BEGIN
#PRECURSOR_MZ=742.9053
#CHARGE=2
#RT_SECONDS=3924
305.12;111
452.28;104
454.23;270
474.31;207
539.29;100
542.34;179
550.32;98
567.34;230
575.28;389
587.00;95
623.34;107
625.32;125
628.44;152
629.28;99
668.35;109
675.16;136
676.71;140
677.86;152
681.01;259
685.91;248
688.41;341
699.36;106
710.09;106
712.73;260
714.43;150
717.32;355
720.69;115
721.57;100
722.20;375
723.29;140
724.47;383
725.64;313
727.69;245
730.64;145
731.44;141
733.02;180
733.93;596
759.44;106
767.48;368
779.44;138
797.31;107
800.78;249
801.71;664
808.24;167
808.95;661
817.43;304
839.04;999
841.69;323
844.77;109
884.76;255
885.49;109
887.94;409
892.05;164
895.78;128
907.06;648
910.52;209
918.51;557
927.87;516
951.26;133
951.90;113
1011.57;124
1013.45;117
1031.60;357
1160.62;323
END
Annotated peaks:
474.31: y4+
575.28: y5+ +T
688.41: y6+ +L
817.43: y7+ +E
918.51: y8+ +T
1031.60: y9+ +L
1160.62: y10+ +E
685.91: y12++ +PL
454.23: b4+
567.34: b5+ +L
668.35: b6+ +T
797.31: b7+ +E
910.52: b8+ +L
1011.57: b9+ +T
550.32: b5-NH3+
779.44: b7-H2O+
539.29: a5+
733.93: p-H2O++
Ranking:
1. NPLELTELTDLAR: very high, 99%
Modified residues: none; Monoisotopic mass: 1483.7882 Da; Mass error: +5.3 ppm; Backbone bonds with an ion: 8 of 12; Measured neutral mass: 1483.796 Da; Order not shown by the fragments: P2-L3, D10-R13

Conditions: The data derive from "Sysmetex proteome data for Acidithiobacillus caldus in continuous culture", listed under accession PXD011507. Sample organism: Acidithiobacillus caldus. Conditions of this sample: strain: DSM 8584; genome: GCF_000175575.2; setting: axenic continuous culture, 38 °C; medium: Mackintosh basal salt medium with 5 mM potassium tetrathionate, pH 2.0. Protein cleavage by trypsin. Acquired on LTQ Orbitrap Elite with CID. Fragments were measured at unit resolution, so match them within 0.5 m/z.